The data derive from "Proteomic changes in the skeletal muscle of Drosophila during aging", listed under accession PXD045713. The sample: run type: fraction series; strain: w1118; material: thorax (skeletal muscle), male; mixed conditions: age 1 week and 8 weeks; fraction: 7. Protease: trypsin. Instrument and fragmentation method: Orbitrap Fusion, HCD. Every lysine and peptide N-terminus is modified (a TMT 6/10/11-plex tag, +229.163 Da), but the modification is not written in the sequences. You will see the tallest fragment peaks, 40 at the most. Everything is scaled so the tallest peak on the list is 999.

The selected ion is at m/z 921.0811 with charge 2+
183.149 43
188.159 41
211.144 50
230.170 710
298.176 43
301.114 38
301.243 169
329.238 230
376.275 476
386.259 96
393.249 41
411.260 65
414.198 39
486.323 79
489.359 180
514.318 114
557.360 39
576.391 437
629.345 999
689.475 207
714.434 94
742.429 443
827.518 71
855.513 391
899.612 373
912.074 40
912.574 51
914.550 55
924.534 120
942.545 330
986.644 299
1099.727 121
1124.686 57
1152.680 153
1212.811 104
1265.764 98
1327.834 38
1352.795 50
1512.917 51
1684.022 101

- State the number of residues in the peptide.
  The peptide has 13 residues.

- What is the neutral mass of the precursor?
  By the relation M = (m/z − 1.00728) × 2, M is 1840.148 Da.

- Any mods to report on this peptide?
  None.

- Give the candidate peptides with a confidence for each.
  VGQDIISPIISIK (prob. 99%)

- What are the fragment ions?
  y1 at 376.28 | y2 at 489.36 | y3 at 576.39 | y4 at 689.48 | y6 at 899.61 | y7 at 986.64 | y8 at 1099.73 | y9 at 1212.81 | y10 at 1327.83 | y12 at 1512.92 | b1 at 329.24 | b2 at 386.26 | b3 at 514.32 | b4 at 629.35 | b5 at 742.43 | b6 at 855.51 | b7 at 942.55 | b9 at 1152.68 | b10 at 1265.76 | b11 at 1352.80 | b7-H2O at 924.53 | a1 at 301.24 | a3 at 486.32 | a5 at 714.43 | a6 at 827.52 | a7 at 914.55 | a9 at 1124.69 | precursor-H2O²⁺ at 912.07 | int PI-CO at 183.15 | int PI at 211.14 | int ISP at 298.18 | int GQD at 301.11 | int IISP at 411.26 | int GQDI at 414.20 | whole tag at 230.17 | precursor-H2O²⁺ M+1 at 912.57

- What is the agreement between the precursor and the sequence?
  The error is +2.0 ppm relative to the theoretical m/z of 921.0792.